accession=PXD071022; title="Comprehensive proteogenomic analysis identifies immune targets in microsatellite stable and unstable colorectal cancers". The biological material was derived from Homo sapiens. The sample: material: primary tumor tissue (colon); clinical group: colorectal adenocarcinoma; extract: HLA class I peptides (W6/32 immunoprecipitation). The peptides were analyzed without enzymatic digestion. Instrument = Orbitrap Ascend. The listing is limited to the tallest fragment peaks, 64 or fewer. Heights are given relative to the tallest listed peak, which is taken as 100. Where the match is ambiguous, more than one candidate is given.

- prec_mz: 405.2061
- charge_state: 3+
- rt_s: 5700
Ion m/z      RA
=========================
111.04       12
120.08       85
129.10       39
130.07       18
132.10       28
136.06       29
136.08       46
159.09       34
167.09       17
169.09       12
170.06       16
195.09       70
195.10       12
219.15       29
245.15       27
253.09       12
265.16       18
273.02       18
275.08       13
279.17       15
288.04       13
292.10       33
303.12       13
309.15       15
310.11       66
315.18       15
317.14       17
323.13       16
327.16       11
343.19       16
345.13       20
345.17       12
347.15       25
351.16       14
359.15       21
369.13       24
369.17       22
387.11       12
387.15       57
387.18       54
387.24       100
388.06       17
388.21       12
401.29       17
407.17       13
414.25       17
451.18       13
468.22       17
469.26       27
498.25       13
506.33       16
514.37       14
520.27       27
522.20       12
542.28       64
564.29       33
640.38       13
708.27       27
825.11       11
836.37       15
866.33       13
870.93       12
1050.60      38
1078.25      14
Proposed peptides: {"GHDPDWKVFL": "99%"}
Precursor error: +3.1 ppm | Cleavages seen: 8 of 9 | Protein: Helicase MOV-10 (MOV10, Q9HCE1) | Observed mass: 1212.596 Da
Identified fragments: F immonium = 120.08; b2 = 195.09; b3 = 310.11; W immonium = 159.09; b3-H2O = 292.10; y1 = 132.10; b6 = 708.27; a2 = 167.09; b8^2 = 468.22; WKV internal = 414.25; y4 = 506.33; b7 = 836.37; y2 = 279.17; b4 = 407.17; b5 = 522.20